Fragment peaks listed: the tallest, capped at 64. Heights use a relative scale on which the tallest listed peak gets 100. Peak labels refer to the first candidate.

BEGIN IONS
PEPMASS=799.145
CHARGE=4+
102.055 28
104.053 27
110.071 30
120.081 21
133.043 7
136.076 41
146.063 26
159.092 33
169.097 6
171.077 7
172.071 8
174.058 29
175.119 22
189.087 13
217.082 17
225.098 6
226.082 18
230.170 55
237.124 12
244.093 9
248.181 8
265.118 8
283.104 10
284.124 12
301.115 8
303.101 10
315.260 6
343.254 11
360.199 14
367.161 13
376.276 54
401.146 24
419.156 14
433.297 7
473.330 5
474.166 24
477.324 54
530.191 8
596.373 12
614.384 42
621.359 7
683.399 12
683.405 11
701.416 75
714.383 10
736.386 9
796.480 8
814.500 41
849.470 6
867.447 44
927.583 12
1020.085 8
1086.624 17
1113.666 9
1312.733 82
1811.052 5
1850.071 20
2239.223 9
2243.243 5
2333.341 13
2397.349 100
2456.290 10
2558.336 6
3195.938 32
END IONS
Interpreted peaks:
  376.28 y_1
  477.32 y_2
  614.38 y_3
  701.42 y_4
  814.50 y_5
  927.58 y_6
  1113.67 y_7
  2456.29 y_16
  174.06 b_1
  303.10 b_2
  474.17 b_4
  596.37 y_3-H2O
  683.41 y_4-H2O
  146.06 a_1
  172.07 internal-NG
  225.10 internal-SH
  226.08 internal-EN-H2O
  237.12 internal-YT-CO
  244.09 internal-EN
  265.12 internal-YT
  283.10 internal-ENG-H2O
  301.12 internal-ENG
  102.06 E immonium
  104.05 M immonium
  110.07 H immonium
  136.08 Y immonium
  159.09 W immonium
  230.17 whole tag
Potential peptides: {"[+42.0106]-MENGYTYEDYK[+229.1629]NTAEWLLSHTK[+229.1629]": "confident"}
Elemental formula: C138[13C]8H215N31[15N]2O45S
Bond coverage: 11 of 21
Protein: Purine nucleoside phosphorylase (PNP, P00491)
Residues: 1-22
Species: Homo sapiens

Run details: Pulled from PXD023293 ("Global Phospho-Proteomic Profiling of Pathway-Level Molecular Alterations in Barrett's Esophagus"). The origin of the sample is Homo sapiens. Proteins were proteolysed with trypsin. The instrument was Q Exactive HF-X. The peak lists were processed by MaxQuant, which moves fragments of known charge to their 1+ m/z.